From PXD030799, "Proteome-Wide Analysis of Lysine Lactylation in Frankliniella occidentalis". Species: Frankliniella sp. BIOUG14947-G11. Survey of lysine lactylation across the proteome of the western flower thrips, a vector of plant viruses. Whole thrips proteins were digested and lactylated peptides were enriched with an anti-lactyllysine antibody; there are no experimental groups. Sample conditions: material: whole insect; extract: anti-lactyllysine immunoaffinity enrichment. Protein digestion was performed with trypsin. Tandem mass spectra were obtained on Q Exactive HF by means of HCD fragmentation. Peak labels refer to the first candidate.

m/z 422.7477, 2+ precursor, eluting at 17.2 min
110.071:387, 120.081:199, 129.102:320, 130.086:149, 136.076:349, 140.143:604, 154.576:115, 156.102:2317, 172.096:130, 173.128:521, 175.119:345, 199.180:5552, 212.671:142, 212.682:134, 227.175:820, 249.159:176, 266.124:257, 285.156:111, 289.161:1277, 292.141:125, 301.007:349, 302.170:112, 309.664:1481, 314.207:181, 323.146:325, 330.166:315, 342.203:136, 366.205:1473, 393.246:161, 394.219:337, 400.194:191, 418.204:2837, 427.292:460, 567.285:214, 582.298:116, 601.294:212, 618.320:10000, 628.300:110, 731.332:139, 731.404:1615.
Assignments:
175.119	y1
289.161	y3
418.204	y4
618.320	y5
309.664	y5 2+
731.404	y6
366.205	y6 2+
227.175	b2
427.292	b3
400.194	y4-H2O
601.294	y5-NH3
199.180	a2
302.170	internal K[Lactyl]E-CO
314.207	internal IK[Lactyl]
330.166	internal K[Lactyl]E
Best candidate: LIK[Lactyl]EGGR
Estimated probability: 90%
Mods: lactylation on K3 | Chemical formula: C36H65N11O12 | Precursor mass error: -0.7 ppm | Intensity explained: 77% | Bonds covered: 5 of 6 | Neutral mass: 843.481 Da | Residues the ladder does not order: none